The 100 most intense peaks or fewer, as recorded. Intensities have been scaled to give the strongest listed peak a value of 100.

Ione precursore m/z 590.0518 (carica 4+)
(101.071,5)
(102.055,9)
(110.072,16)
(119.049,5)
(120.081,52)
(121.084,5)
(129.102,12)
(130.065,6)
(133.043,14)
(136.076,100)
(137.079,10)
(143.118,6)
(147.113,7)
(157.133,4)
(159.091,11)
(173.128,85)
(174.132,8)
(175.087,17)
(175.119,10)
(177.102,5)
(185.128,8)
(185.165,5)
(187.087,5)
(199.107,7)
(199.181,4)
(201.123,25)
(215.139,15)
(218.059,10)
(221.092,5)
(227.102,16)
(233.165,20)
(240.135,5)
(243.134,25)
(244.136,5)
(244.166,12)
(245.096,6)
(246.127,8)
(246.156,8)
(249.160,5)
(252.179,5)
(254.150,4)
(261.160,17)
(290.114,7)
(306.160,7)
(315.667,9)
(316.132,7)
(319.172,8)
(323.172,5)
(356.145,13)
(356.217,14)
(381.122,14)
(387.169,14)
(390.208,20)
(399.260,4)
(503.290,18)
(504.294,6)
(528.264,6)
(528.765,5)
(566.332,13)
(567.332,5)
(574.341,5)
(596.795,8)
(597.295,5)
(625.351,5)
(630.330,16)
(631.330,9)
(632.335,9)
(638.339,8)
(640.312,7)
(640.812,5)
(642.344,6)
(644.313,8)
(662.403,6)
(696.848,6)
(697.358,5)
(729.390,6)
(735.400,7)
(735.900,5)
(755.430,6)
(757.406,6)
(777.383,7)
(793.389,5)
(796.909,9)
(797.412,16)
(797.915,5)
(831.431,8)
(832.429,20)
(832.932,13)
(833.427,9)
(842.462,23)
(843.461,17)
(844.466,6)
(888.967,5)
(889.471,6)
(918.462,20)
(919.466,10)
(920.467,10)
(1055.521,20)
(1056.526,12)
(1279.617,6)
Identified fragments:
| m/z | ion |
|---|---|
| 101.071 | Imm-Q |
| 102.055 | Imm-E |
| 110.072 | Imm-H |
| 133.043 | Imm-C(cam) |
| 136.076 | Imm-Y |
| 137.079 | Imm-Y iso1 |
| 173.128 | a2+ |
| 174.132 | a2+ iso1 |
| 175.119 | y1+ |
| 201.123 | b2+ |
| 319.172 | y3+ |
| 381.122 | int. YGC[+57.0215] |
| 390.208 | y4+ |
| 503.290 | y5+ |
| 504.294 | y5+ iso1 |
| 528.264 | y10++ |
| 528.765 | y10++ iso1 |
| 596.795 | y11++ |
| 597.295 | y11++ iso1 |
| 640.312 | y12++ |
| 640.812 | y12++ iso1 |
| 696.848 | y13++ |
| 796.909 | y15++ |
| 797.412 | y15++ iso1 |
| 797.915 | y15++ iso2 |
| 831.431 | y8+ |
| 832.429 | y16++ |
| 832.932 | y16++ iso1 |
| 833.427 | y16++ iso2 |
| 888.967 | y17++ |
| 889.471 | y17++ iso1 |
| 918.462 | y9+ |
| 919.466 | y9+ iso1 |
| 920.467 | y9+ iso2 |
| 1055.521 | y10+ |
| 1056.526 | y10+ iso1 |
| 1279.617 | y12+ |
Best match: SLYGC[+57.0215]LASLLSHHSAQELAGSR
Assignment confidence: near certain, 99%
Modified residues: carbamidomethylation on C5
Molecular formula: C100H161N31O33S
Mass error: +7.9 ppm
Explained intensity: 49%
Protein match: Hydroxymethylglutaryl-CoA synthase, mitochondrial (HMGCS2, P54868)
Residues: 385-406
Species: Homo sapiens
Precursor neutral mass: 2356.178 Da
Order taken from the database: S1-L2, Y3-C5, S8-L9, A15-E17, G20-S21

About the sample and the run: Sampled organism(s): Homo sapiens. Sample details: material: breast tumour tissue (FFPE) spiked with super-SILAC mix. The technique used to fragment the peptides was HCD.